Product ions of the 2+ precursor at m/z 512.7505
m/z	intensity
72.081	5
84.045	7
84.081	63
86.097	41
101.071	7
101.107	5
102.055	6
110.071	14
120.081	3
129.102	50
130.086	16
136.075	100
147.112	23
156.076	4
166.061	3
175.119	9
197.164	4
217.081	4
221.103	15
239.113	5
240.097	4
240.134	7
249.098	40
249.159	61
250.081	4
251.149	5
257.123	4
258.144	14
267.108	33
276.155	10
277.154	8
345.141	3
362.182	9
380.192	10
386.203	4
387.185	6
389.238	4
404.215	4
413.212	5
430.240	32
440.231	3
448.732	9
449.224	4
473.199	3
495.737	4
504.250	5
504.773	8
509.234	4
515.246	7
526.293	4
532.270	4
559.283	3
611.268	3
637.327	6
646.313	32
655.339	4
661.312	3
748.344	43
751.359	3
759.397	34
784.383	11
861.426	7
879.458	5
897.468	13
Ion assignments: 147.112 [y1] | 276.155 [y2] | 404.215 [y3] | 532.270 [y4] | 661.312 [y5] | 748.344 [y6] | 861.426 [y7] | 277.154 [b2] | 129.102 [y1-H2O] | 130.086 [y1-NH3] | 258.144 [y2-H2O] | 386.203 [y3-H2O] | 387.185 [y3-NH3] | 515.246 [y4-NH3] | 249.159 [a2] | 217.081 [int. SE] | 257.123 [int. QQ] | 345.141 [int. SEQ] | 473.199 [int. SEQQ] | 84.045 [imm. E-H2O] | 84.081 [imm. K-NH3] | 86.097 [imm. L/I] | 101.071 [imm. Q] | 101.107 [imm. K] | 102.055 [imm. E] | 136.075 [imm. Y]
Suggested sequence: YLSEQQEK
How sure: 0.99
Mods: none; Theoretical neutral mass: 1023.4873 Da; Share of listed intensity explained: 57%; Backbone bonds with an ion: 7 of 7; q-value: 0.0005; Order not shown by the fragments: none
Further peaks fit a co-eluting peptide: KLEEHLEK (2+), giving 389.238 [y3] | 526.293 [y4] | 637.327 [b5] | 655.339 [y5] | 784.383 [y6] | 879.458 [b7] | 897.468 [y7]

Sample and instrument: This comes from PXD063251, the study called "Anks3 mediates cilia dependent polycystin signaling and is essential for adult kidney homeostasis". In terms of species, the sample is from Mus musculus. Experimental condition: strain: Pkd1 flox/flox; Pax8rtTA; TetOCre; material: primary kidney cell culture; extract: anti-Anks3 immunoprecipitate, 75 kDa gel band. The proteins were cleaved with trypsin. Note that the instrument was Q Exactive Plus.